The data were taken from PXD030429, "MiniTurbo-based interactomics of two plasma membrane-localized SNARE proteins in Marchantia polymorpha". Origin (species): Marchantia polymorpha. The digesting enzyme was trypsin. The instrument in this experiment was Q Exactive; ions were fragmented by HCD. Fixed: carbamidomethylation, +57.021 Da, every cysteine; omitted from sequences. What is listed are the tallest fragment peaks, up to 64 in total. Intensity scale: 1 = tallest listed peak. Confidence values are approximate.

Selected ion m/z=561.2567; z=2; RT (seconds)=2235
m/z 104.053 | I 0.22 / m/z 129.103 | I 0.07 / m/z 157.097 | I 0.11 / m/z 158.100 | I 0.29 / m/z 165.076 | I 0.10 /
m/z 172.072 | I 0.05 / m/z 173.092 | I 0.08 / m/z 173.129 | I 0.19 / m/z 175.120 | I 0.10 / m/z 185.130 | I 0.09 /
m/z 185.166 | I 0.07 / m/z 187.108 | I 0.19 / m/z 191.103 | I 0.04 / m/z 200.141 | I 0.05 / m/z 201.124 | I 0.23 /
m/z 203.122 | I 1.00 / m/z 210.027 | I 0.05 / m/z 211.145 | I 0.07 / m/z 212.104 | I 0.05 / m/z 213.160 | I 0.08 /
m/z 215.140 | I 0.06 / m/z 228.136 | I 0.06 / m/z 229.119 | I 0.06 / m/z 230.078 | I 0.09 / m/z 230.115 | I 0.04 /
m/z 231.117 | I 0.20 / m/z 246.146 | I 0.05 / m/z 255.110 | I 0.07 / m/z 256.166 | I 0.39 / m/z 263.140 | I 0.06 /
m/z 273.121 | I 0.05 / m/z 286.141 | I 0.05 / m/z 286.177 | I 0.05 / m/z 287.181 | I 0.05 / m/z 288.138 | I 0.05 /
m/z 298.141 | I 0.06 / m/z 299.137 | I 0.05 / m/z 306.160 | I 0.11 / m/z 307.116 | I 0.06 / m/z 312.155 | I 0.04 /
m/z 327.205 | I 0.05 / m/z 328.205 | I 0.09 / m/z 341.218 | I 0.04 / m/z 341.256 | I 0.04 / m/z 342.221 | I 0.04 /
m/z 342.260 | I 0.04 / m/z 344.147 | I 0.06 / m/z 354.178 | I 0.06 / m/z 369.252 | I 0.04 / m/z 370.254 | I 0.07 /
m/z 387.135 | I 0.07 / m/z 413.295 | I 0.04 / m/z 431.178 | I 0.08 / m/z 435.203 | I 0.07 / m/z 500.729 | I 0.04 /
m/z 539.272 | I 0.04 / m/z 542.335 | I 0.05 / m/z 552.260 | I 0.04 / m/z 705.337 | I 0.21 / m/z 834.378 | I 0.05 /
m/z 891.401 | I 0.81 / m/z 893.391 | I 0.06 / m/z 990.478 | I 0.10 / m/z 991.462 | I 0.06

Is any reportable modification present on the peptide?
Negative.

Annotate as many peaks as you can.
  175.120 y1
  306.160 y2
  435.203 y3
  705.337 y6
  834.378 y7
  891.401 y8
  990.478 y9
  231.117 b2
  288.138 b3
  203.122 a2
  129.103 int(VG-CO)
  157.097 int(VG)
  172.072 int(GN)
  201.124 int(VE-CO)
  229.119 int(VE)
  286.141 int(VGE)
  104.053 imm(M)

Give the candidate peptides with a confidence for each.
MVGEGNVEMR - near certain

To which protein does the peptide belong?
BHLH domain-containing protein (AXG93_1154s2110, A0A176WTB0), residues 215 to 224 (not unique: other genes encoding it, 1).

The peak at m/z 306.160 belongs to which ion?
The ion y2 accounts for m/z 306.160: the last 2 residues (MR), charge 1+.

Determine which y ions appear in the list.
y1, y2, y3, y6, y7, y8 and y9.